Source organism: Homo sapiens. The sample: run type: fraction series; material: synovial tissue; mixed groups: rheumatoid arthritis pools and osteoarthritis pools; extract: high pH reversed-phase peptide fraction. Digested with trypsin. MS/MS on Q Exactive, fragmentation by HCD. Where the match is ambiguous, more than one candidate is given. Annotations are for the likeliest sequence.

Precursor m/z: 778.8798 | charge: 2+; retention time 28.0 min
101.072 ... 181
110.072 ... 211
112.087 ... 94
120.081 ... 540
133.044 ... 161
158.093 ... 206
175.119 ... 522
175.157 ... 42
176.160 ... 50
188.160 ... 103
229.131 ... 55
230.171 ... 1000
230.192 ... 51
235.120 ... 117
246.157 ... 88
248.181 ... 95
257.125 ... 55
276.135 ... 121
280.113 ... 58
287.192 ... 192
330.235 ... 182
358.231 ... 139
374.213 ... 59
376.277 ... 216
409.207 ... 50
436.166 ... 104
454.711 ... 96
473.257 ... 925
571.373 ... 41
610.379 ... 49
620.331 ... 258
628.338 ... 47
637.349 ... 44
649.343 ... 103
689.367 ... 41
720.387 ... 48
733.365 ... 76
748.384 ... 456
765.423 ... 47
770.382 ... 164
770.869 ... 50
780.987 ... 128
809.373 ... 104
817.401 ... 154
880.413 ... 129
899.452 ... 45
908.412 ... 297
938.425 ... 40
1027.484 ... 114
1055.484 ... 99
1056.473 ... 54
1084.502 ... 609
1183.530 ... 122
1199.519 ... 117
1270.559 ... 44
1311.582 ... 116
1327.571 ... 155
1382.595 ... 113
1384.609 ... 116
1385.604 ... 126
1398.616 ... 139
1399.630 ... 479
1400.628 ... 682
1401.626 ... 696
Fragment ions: [(175.119, "y1 +R"), (246.157, "y2 +A"), (374.213, "y3 +Q"), (649.343, "y5 +FQ"), (809.373, "y6 +C[Carbamidomethyl]"), (1084.502, "y8 +FQ"), (1199.519, "y9 +D"), (1270.559, "y10 +A"), (287.192, "b1 +[TMT6plex]-G"), (358.231, "b2 +A"), (473.257, "b3 +D"), (620.331, "b4 +F"), (748.384, "b5 +Q"), (908.412, "b6 +C[Carbamidomethyl]"), (1055.484, "b7 +F"), (1183.530, "b8 +Q"), (158.093, "y1-17"), (229.131, "y2-17"), (330.235, "a2"), (720.387, "a5"), (1027.484, "a7"), (257.125, "internal QQ"), (276.135, "internal FQ"), (436.166, "internal FQC[Carbamidomethyl]"), (101.072, "imm(Q)"), (112.087, "imm(R-17)"), (120.081, "imm(F)"), (133.044, "imm(C(cam))"), (230.171, "cleaved tag")]
Plausible peptides:
- [TMT6plex]-GADFQC[Carbamidomethyl]FQQAR, confident
PTMs: a TMT 6/10/11-plex tag on the N-terminus and carbamidomethylation on C6
Elemental formula: C64[13C]4H102N19[15N]O20S
Monoisotopic mass: 1555.7405 Da
Precursor error: +3.0 ppm
Share of listed intensity explained: 59%